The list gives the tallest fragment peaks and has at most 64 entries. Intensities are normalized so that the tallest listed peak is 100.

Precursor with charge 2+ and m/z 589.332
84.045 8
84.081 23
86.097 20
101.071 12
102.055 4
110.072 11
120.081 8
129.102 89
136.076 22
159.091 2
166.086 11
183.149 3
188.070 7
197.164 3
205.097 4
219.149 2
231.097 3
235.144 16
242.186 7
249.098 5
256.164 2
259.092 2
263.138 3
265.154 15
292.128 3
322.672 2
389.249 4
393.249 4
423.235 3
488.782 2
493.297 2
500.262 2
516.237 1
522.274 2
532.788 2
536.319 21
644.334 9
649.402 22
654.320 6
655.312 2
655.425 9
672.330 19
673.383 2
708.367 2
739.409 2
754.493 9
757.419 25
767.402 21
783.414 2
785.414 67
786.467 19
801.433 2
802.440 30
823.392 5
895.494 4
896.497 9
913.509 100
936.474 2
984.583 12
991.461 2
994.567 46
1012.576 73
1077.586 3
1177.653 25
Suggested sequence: EETRGVLKVF (prob. 99%)
PTMs: none; Molecular formula: C53H88N14O16; Calculated monoisotopic mass: 1176.6503 Da; Matched intensity: 60%; From protein: Histone H4 (H4C1, P62805); Precursor neutral mass: 1176.649 Da
Annotated peaks: 84.045 [immonium E-H2O], 84.081 [immonium K-NH3], 86.097 [immonium L/I], 102.055 [a1], 120.081 [immonium F], 166.086 [y1], 231.097 [a2], 242.186 [int(LK)], 259.092 [b2], 265.154 [y2], 393.249 [y3], 516.237 [b4], 644.334 [a6], 654.320 [b6-H2O], 672.330 [b6], 757.419 [a7], 767.402 [b7-H2O], 785.414 [b7], 895.494 [b8-H2O], 913.509 [b8], 984.583 [a9], 994.567 [b9-H2O], 1012.576 [b9], 1177.653 [prec]

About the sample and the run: The sample was obtained from Homo sapiens. Conditions of this sample: material: ovarian tumor tissue; clinical group: high-grade serous ovarian carcinoma; extract: MHC class I immunoprecipitated peptides (W6/32). Protease: none. The spectra were recorded on Q Exactive HF.